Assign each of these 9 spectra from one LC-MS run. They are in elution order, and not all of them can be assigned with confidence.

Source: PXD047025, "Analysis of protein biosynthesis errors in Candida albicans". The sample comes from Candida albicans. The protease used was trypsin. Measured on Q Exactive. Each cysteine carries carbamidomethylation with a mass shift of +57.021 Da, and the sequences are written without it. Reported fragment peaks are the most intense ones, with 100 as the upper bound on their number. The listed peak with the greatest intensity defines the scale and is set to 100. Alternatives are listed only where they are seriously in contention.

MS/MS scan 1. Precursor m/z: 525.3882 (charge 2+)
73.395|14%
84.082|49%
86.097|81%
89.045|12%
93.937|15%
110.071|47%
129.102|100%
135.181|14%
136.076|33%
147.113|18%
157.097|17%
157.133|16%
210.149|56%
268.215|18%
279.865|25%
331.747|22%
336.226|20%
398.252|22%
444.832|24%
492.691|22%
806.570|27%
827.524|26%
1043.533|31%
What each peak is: no assignments
Proposed peptide: no confident match

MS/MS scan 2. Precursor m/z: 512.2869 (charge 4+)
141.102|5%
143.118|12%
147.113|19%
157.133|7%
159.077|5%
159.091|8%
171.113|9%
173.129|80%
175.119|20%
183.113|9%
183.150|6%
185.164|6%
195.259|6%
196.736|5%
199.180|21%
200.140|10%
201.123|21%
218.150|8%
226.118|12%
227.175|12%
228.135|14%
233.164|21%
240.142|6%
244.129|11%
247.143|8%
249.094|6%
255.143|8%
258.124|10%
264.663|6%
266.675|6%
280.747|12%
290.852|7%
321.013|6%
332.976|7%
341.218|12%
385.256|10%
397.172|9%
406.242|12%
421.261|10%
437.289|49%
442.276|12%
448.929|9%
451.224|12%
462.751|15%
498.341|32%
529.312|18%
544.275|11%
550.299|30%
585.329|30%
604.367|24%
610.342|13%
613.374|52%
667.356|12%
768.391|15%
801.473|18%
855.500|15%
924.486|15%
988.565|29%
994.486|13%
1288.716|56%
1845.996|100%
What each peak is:
1845.996 → y15
173.129 → a2
613.374 → y5
498.341 → y4
201.123 → b2
175.119 → y1
801.473 → y13++
855.500 → y7
385.256 → y3
183.113 → b2-H2O
255.143 → y2-NH3
Proposed peptide: SIDEKYKDVLNKDILPR
Posterior probability: 90%

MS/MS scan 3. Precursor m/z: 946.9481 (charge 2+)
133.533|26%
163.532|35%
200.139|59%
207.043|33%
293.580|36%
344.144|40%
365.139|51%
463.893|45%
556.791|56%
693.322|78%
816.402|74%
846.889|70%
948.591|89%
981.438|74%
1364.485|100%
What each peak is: no assignments
Proposed peptide: no peptide assigned

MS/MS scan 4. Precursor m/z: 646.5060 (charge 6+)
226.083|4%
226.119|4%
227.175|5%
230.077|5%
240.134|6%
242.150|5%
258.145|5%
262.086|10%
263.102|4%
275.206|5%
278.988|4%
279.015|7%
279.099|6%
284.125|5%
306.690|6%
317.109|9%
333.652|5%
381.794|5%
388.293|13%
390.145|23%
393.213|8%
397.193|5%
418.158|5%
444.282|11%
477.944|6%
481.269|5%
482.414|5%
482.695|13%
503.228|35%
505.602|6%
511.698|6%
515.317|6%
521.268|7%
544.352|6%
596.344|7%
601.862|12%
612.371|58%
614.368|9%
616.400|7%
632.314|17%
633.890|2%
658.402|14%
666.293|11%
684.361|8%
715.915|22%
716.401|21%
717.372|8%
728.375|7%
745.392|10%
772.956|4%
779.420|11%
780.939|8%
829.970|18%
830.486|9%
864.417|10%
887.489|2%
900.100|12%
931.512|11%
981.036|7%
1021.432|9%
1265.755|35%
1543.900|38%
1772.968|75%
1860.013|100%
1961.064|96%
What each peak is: no assignments
Proposed peptide: unknown
Some peaks fit a peptide that may have been co-isolated: M(ox)NQLYDNSGLLTSNDLDIDTKNKLDLKK (5+), giving b2 262.086, y2 275.206, y3 388.293, b3 390.145, b4 503.228, y5 616.400, b5 666.293, y13 1543.900, y15 1772.968, y16 1860.013, y17 1961.064

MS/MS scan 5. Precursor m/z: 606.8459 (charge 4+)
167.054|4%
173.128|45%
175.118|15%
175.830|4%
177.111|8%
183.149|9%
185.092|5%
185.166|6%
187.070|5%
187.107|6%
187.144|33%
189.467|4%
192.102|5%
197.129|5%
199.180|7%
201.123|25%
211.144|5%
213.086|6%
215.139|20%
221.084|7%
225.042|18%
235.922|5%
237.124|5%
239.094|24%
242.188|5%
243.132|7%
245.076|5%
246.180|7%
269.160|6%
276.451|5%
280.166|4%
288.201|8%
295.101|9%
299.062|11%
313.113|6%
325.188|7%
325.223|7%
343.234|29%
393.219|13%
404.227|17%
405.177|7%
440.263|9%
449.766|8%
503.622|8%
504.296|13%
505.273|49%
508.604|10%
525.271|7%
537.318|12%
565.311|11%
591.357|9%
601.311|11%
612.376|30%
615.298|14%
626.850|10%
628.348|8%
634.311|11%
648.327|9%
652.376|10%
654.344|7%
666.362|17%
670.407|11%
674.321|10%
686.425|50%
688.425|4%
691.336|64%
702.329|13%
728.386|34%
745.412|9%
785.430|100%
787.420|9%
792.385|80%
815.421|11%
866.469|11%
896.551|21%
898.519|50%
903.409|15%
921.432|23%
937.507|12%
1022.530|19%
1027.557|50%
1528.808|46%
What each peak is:
686.425 → y6
1528.808 → b13
173.128 → a2
343.234 → y3
201.123 → b2
896.551 → y8
504.296 → y9-H2O++
702.329 → b6
537.318 → y14+++
815.421 → b7
626.850 → b11-H2O++
787.420 → a7
440.263 → y8-NH3++
246.180 → y2
325.188 → internal PLN
325.223 → y3-H2O
Proposed peptide: SIKDEEILKTLEEPLNTKPVK
Posterior probability: 80%
Looks chimeric with: TLRLWDLETGETTQR (3+), giving y1 175.118, b2 215.139, y3 404.227, y4 505.273, y5 634.311, b5 670.407, y6 691.336, b6 785.430, y7 792.385, b7 898.519, y8 921.432, b8 1027.557

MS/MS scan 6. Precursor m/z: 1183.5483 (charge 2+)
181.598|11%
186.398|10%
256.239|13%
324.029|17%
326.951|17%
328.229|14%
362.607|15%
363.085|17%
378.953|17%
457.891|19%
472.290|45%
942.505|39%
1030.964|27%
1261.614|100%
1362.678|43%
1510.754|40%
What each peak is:
1261.614 → y11
472.290 → y4
1362.678 → y12
942.505 → y8
Proposed peptide: SAYGFETTFTGFDINNEPISR
Posterior probability: 60%

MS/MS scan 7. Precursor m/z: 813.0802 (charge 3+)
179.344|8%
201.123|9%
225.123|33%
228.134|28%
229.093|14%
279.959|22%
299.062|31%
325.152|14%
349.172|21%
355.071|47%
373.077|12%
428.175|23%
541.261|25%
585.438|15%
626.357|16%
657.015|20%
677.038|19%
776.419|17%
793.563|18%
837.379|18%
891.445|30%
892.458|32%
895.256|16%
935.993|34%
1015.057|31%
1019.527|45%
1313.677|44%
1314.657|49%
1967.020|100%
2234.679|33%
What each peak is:
1967.020 → y17
1313.677 → y11
225.123 → b2-H2O
891.445 → y8
541.261 → internal PSQDL
349.172 → y3
776.419 → y7
Proposed peptide: (ac)-SLNNPSQDLIFFKDNSLISDK
Posterior probability: 90%

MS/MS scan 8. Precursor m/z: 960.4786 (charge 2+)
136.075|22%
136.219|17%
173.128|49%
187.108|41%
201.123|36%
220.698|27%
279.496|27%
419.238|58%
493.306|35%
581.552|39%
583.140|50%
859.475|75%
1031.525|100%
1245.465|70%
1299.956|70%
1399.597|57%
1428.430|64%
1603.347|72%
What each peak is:
1031.525 → y10
859.475 → y8
419.238 → y3
187.108 → a2
Proposed peptide: DVEGDLFLGDVGNGIPFR
Posterior probability: 60%

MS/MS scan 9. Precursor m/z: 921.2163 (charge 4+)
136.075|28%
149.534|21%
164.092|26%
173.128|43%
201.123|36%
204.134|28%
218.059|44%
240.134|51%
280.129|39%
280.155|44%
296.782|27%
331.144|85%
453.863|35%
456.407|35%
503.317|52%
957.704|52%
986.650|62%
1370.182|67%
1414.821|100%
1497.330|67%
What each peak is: no assignments
Proposed peptide: no reliable match